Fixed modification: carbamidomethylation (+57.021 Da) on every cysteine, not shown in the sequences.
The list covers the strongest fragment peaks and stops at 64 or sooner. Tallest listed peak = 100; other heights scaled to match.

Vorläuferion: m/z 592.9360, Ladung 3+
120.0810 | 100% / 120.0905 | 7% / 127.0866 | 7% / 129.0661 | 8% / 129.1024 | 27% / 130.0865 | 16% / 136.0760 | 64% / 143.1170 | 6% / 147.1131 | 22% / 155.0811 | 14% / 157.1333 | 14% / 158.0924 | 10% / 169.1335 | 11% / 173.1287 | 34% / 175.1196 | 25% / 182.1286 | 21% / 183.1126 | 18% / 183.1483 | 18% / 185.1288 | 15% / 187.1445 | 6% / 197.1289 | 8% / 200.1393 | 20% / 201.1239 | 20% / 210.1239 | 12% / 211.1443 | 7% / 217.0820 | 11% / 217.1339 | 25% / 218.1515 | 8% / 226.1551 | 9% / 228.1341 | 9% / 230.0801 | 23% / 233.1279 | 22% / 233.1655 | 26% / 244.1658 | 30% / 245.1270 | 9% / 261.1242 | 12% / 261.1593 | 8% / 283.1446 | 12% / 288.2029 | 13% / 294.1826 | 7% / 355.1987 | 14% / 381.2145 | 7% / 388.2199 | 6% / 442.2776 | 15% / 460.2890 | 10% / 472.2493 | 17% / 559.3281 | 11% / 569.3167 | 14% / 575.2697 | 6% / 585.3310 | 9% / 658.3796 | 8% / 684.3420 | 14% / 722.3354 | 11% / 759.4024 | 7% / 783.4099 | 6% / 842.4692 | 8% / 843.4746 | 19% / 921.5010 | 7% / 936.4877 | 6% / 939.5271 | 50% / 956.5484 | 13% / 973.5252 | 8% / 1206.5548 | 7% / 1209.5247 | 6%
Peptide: LFYM[Oxidation]PSHYFSDEPK
Probability correct: 90%
Competing matches: none found
Chemical formula: C84H113N17O24S; Calculated mass: 1775.7865 Da; Explained intensity: 34%; Backbone bonds with an ion: 6 of 13; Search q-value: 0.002; Source protein: Protease 3 (ptrA, B4F2F8); Protein's organism: Proteus mirabilis; Observed mass: 1775.786 Da
Assignments: {"Imm-F": 120.0810, "y1-H2O+": 129.1024, "y1-NH3+": 130.0865, "Imm-Y": 136.0760, "y1+": 147.1131, "y2-H2O+": 226.1551, "a2+": 233.1655, "y2+": 244.1658, "b2+": 261.1593, "y3-H2O+": 355.1987, "y5+": 575.2697, "y6+": 722.3354, "y10+": 1206.5548}

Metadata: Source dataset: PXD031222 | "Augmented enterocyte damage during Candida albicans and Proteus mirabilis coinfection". Species listed for the study: Candida albicans and Proteus mirabilis HI4320. Conditions of this sample: strain: HI4320; medium: KBM cell culture medium; treatment: none (unconditioned medium); time: 5 h. The proteins underwent trypsin digestion. Data were collected on Q Exactive HF.